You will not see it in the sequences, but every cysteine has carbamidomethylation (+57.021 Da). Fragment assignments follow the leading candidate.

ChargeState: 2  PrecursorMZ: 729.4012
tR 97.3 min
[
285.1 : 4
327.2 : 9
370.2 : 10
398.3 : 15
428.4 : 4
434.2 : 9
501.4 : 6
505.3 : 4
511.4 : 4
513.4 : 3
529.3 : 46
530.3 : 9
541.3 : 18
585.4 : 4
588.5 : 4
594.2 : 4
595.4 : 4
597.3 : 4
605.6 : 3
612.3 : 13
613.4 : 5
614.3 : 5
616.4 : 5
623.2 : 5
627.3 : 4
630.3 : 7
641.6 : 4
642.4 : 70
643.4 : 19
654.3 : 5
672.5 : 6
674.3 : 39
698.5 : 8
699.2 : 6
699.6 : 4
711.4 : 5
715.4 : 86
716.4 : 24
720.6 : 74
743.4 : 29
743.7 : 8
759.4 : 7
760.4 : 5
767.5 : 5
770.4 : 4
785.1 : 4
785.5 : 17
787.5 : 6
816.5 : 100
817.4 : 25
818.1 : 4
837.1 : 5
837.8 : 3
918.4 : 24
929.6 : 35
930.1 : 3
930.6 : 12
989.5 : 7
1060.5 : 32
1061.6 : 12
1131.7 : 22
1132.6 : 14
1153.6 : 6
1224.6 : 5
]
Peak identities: 434.2 is y4, 505.3 is y5 +A, 715.4 is y7 +PL, 816.5 is y8 +T, 929.6 is y9 +L, 1060.5 is y10 +M, 1131.7 is y11 +A, 327.2 is b4, 398.3 is b5 +A, 529.3 is b6 +M, 642.4 is b7 +L, 743.4 is b8 +T, 1153.6 is b12, 1224.6 is b13 +A, 698.5 is y7-NH3, 511.4 is b6-H2O, 370.2 is a5, 501.4 is a6, 720.6 is precursor-H2O++, 530.3 is b6 iso1, 643.4 is b7 iso1, 716.4 is y7 iso1, 817.4 is y8 iso1, 1061.6 is y10 iso1, 1132.6 is y11 iso1
Best hit: AAALAMLTPLAEASK (near certain)
Formula: C64H112N16O20S | Explained intensity: 71% | Bonds covered: 9 of 14 | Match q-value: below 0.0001 | From protein: Thioredoxin domain-containing protein (AB1Y20_001130, A0AB34KCP5) | Location: 314-328 | Protein's organism: Prymnesium parvum | Neutral mass: 1456.788 Da | Order taken from the database: A1-L4, P9-L10, S14-K15

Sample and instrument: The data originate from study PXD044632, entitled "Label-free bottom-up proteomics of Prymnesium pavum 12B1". Biological source: Prymnesium parvum. Sample conditions: strain: 12B1; material: lyophilized cell pellet; extract: tryptic peptides (urea/SDS lysate). Digestion protease: trypsin. Spectra were acquired by CID fragmentation; the instrument was Orbitrap Fusion. The fragment scans are low resolution (about ±0.5 m/z).